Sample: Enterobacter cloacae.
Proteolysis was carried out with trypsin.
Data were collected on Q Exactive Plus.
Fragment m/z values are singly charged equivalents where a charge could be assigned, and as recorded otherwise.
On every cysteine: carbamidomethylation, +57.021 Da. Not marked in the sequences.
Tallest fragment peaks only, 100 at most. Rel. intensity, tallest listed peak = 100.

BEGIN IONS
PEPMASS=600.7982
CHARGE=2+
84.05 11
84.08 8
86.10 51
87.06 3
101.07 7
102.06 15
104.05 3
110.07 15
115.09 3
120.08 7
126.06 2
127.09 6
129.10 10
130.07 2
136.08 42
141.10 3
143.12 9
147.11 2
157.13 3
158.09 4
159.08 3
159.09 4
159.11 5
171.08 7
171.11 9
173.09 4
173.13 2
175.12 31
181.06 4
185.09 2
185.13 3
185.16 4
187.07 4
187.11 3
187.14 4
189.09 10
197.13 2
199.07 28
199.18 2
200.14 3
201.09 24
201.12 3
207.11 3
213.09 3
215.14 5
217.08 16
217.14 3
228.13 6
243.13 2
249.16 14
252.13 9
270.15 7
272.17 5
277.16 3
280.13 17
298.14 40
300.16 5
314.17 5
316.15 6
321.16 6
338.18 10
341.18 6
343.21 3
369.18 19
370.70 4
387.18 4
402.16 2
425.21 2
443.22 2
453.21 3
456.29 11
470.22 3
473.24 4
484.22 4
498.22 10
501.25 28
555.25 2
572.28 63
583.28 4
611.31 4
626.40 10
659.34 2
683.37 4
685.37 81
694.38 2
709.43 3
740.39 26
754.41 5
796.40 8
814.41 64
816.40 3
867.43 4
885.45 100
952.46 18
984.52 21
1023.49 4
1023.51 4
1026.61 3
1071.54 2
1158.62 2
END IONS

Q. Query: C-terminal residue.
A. R, that is, arginine.

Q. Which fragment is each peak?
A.
ion	m/z
y1 +R	175.12
y2 +Y	338.18
y3 +Y	501.25
y4 +A	572.28
y5 +L	685.37
y6 +E	814.41
y7 +A	885.45
y8 +V	984.52
y9 +S	1071.54
b2 +ES	217.08
b3 +V	316.15
b4 +A	387.18
y1-NH3	158.09
y2-NH3	321.16
y3-NH3	484.22
y4-NH3	555.25
y6-H2O	796.40
y7-H2O	867.43
b2-H2O	199.07
b3-H2O	298.14
b4-H2O	369.18
b5-H2O	498.22
a1	102.06
a2	189.09
int VA-CO	143.12
int LA-CO	157.13
int SV-CO	159.11
int VA	171.11
int AE-CO	173.09
int LA	185.13
int SV	187.11
int AE	201.09
int EL-CO	215.14
int EL	243.13
int VAE	300.16
int AEL	314.17
imm E-H2O	84.05
imm L/I	86.10
imm Y	136.08

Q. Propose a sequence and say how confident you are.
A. ESVAELAYYR
Confidence: 99%

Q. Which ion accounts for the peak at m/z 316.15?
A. The peak at m/z 316.15 is assigned to b3, which represents the first 3 residues (ESV), charge 1+.